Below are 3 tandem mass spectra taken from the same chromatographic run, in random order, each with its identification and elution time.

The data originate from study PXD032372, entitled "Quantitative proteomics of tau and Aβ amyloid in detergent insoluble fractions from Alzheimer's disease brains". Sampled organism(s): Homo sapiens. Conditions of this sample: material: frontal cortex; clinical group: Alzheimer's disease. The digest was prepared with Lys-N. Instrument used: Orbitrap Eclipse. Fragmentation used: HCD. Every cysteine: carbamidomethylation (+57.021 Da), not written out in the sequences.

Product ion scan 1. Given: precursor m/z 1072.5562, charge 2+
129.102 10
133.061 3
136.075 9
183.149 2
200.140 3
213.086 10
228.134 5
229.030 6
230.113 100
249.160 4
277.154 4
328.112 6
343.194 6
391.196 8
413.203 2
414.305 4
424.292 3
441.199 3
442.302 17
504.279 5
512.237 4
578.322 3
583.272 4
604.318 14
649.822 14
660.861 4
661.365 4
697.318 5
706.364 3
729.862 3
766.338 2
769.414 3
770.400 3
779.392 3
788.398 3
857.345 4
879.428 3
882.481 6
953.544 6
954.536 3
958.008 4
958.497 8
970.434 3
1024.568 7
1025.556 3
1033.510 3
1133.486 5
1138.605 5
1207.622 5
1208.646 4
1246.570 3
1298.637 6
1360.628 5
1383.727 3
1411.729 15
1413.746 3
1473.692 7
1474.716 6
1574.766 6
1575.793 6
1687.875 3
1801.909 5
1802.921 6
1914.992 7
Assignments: 133.061 y1, 230.113 y2, 343.194 y3, 442.302 b4, 769.414 b7, 882.481 b8, 953.544 b9, 1024.568 b10, 1138.605 b11, 1298.637 b12, 649.822 b12++, 1411.729 b13, 706.364 b13++, 1574.766 b14, 1687.875 b15, 1801.909 b16, 1914.992 b17, 958.008 b17++, 213.086 y2-NH3, 1473.692 y13-NH3, 424.292 b4-H2O, 504.279 b10-NH3++, 779.392 b14-NH3++, 414.305 a4, 1383.727 a13, 200.140 internal LN-CO, 228.134 internal LN, 249.160 internal IY-CO, 277.154 internal IY, 328.112 internal PDD, 391.196 internal YLN, 413.203 internal TVPD, 441.199 internal PDDI, 512.237 internal PDDIA, 583.272 internal PDDIAA, 136.075 immonium Y, 1802.921 b16 isotope
Proposed peptides: {"KLTVPDDIAANCIYLNIPN": 0.99}
Retention time: 99.4 min

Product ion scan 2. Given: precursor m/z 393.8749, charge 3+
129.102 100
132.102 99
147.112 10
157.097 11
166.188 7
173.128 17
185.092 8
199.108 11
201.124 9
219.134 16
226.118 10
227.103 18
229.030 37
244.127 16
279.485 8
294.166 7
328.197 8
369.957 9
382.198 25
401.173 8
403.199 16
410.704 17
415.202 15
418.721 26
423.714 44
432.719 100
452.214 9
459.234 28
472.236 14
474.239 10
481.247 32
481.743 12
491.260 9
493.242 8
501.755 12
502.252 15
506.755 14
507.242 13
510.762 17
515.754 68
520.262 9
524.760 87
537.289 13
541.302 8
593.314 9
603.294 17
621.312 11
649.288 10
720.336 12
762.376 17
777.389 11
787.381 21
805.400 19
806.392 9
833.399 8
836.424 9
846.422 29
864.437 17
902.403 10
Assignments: 132.102 y1, 219.134 y2, 244.127 b2, 537.289 b4, 382.198 b6++, 864.437 b7, 432.719 b7++, 481.247 b8++, 524.760 b9++, 201.124 y2-H2O, 226.118 b2-H2O, 227.103 b2-NH3, 520.262 b4-NH3, 846.422 b7-H2O, 423.714 b7-H2O++, 472.236 b8-H2O++, 515.754 b9-H2O++, 157.097 internal PS-CO, 185.092 internal PS, 199.108 internal TP, 294.166 internal HR
Proposed peptides: {"KDHRPETPSI": 0.99}
Retention time: 24.1 min

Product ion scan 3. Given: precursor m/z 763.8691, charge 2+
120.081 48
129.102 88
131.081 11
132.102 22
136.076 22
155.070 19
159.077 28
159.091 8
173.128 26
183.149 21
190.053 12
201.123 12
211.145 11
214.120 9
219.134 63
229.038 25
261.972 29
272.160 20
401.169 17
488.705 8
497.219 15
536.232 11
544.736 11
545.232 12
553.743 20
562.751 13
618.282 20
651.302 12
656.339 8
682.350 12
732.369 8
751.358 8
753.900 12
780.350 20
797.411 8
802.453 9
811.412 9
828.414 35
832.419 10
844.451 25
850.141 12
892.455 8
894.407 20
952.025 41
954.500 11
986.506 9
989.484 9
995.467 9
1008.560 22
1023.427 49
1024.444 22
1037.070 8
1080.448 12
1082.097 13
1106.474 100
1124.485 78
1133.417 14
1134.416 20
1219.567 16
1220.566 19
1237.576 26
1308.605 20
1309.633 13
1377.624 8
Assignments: 132.102 y1, 219.134 y2, 401.169 b4, 651.302 b6, 780.350 b7, 894.407 b8, 1023.427 b9, 1124.485 b10, 562.751 b10++, 1237.576 b11, 1308.605 b12, 201.123 y2-H2O, 272.160 y3-H2O, 995.467 y9-H2O, 1106.474 b10-H2O, 553.743 b10-H2O++, 1219.567 b11-H2O, 1220.566 b11-NH3, 1377.624 b13-H2O, 131.081 internal AS-CO, 159.077 internal AS
Proposed peptides: {"(+42.01)-ATEGLHENETLASL": 0.99}
Retention time: 87.6 min